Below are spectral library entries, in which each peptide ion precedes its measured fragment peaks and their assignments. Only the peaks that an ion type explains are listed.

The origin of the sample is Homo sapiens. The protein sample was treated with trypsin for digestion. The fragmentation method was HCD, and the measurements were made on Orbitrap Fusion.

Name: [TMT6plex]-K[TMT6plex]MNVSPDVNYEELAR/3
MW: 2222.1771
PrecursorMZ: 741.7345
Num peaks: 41
136.076 16 Imm-Y
175.119 32 y1
213.087 8 internal PD
230.170 54 whole tag
294.218 6 b1 2+
312.155 6 internal PDV
359.239 14 y3
416.759 65 b3 2+
466.293 48 b4 2+
488.281 15 y4
500.804 7 b5-H2O 2+
509.809 100 b5 2+
603.293 12 y10 2+
615.850 84 b7 2+
617.327 16 y5
665.384 20 b8 2+
722.407 43 b9 2+
735.734 20 prec-H2O 3+
736.059 51 prec-NH3 3+
780.390 19 y6
803.936 11 b10 2+
804.441 13 b10 2+ iso1
832.517 14 b3
868.457 24 b11 2+
877.409 8 y7-NH3
894.431 37 y7
903.589 8 a4
924.469 7 b12-NH3 2+
931.581 11 b4
932.979 27 b12 2+
993.499 59 y8
1018.613 21 b5
1025.032 9 b14 2+
1108.526 20 y9
1205.579 93 y10
1230.696 8 b7
1292.614 51 y11
1391.681 11 y12
1392.681 12 y12 iso1
1505.726 7 y13
1636.755 7 y14
ID confidence: 99%

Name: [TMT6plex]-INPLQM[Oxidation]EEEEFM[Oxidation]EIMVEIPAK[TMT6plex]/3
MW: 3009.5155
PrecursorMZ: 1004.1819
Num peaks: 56
120.081 4 Imm-F
203.121 2 internal MV-CO
229.118 1 internal VE
230.170 5 whole tag
231.115 2 internal MV
241.082 1 internal EE-H2O
243.134 1 internal EI
245.131 1 internal IM
249.090 2 internal M[Oxidation]E-CO
259.075 3 internal M[Oxidation]E-H2O
259.092 3 internal EE
272.686 1 y3 2+
277.085 12 internal M[Oxidation]E
295.111 5 internal FM[Oxidation]
315.258 1 a1
343.254 4 b1
360.157 4 internal MVE
372.158 1 internal M[Oxidation]EI-H2O
376.275 15 y1
388.135 2 internal EEE
390.169 3 internal M[Oxidation]EI
406.144 1 internal EFM[Oxidation]-H2O
424.153 11 internal EFM[Oxidation]
447.313 4 y2
457.297 17 b2
473.242 1 internal EIMV
526.355 2 a3
544.365 100 y3
553.197 3 internal EEFM[Oxidation]
639.439 2 y4-H2O
657.450 17 y4
667.434 14 b4
744.324 1 internal PLQM[Oxidation]EE
767.496 1 a5
768.483 3 y5-H2O
786.493 20 y5
795.493 23 b5
878.529 1 b6-CH4SO
885.561 13 y6
942.529 8 b6
1007.575 2 b7-CH4SO
1016.602 13 y7
1071.570 7 b7
1129.685 2 y8
1136.617 2 b8-CH4SO
1200.614 10 b8
1258.727 1 y9
1265.657 2 b9-CH4SO
1329.657 9 b9
1394.702 3 b10-CH4SO
1430.711 1 a10
1440.687 1 b10-H2O
1458.700 15 b10
1541.775 2 b11-CH4SO
1587.760 1 b11-H2O
1605.768 8 b11
ID confidence: 99%

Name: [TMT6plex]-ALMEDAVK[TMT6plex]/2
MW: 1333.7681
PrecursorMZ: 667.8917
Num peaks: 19
230.170 100 whole tag
273.212 8 a1
301.207 21 b1
376.275 41 y1
386.296 3 a2
414.291 16 b2
475.344 7 y2
517.335 2 a3
545.333 12 b3
546.381 32 y3
658.890 6 prec-H2O 2+
661.408 11 y4
674.373 11 b4
761.408 2 a5
789.402 33 b5
860.439 14 b6
921.492 15 y6
959.506 12 b7
1034.579 11 y7
ID confidence: 99%

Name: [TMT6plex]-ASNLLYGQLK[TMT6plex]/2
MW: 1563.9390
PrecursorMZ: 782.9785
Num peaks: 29
136.076 14 Imm-Y
230.170 100 whole tag
273.212 12 a1
301.207 27 b1
360.245 4 a2
376.275 75 y1
388.239 17 b2
489.360 24 y2
502.283 27 b3
587.372 23 a4
615.367 56 b4
617.420 12 y3
674.440 57 y4
700.456 11 a5
728.452 63 b5
773.975 24 prec-H2O 2+
774.468 42 prec-NH3 2+
837.505 74 y5
863.518 7 a6
891.515 34 b6
948.539 16 b7
950.589 39 y6
1048.597 4 a8
1063.672 15 y7
1076.597 32 b8
1161.687 6 a9
1177.712 10 y8
1189.678 20 b9
1264.746 26 y9
ID confidence: 99%